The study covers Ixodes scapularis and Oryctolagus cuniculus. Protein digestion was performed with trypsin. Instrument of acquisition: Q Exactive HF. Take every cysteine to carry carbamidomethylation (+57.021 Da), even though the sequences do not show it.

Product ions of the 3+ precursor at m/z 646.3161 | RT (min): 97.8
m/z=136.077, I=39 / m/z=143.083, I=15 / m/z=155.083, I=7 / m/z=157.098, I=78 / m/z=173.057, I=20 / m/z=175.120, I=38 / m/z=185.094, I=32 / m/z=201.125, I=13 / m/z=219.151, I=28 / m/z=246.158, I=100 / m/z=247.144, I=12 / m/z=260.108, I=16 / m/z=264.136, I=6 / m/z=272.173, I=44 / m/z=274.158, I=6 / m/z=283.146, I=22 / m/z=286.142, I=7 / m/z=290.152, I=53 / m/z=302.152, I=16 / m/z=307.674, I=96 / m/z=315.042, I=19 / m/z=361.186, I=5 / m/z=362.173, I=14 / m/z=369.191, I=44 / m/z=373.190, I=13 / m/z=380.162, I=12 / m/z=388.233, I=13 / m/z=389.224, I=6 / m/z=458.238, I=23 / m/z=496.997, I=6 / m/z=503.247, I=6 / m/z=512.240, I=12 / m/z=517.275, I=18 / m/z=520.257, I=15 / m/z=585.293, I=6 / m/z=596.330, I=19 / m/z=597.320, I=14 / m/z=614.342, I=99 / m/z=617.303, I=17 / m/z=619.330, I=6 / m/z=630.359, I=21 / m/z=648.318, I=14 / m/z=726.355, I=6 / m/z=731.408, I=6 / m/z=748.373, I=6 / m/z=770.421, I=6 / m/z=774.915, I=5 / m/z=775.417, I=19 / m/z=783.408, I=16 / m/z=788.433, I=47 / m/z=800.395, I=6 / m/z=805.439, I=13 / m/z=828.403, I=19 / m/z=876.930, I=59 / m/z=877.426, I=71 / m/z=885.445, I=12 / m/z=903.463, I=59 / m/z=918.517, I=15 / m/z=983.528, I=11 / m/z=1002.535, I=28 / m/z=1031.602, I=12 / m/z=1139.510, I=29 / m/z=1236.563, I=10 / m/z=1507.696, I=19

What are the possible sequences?
SPPGFAFVEFEDPRDAR [0.99]

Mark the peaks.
{"y1 +R": 175.120, "y2 +A": 246.158, "y3 +D": 361.186, "y5 +PR": 614.342, "y5(2+)": 307.674, "y8(2+) +FED": 503.247, "y10(2+) +VE": 617.303, "y12(2+) +AF": 726.355, "y14(2+) +GF": 828.403, "y15(2+) +P": 876.930, "b2 +SP": 185.094, "y5-H2O": 596.330, "y5-NH3": 597.320, "b3-H2O": 264.136, "a2": 157.098, "PG internal": 155.083, "FV-CO internal": 219.151, "FV internal": 247.144, "PGF internal": 302.152, "DPR internal": 369.191, "PGFA internal": 373.190, "PGFAF internal": 520.257, "PGFAFV internal": 619.330, "y15(2+)+i": 877.426}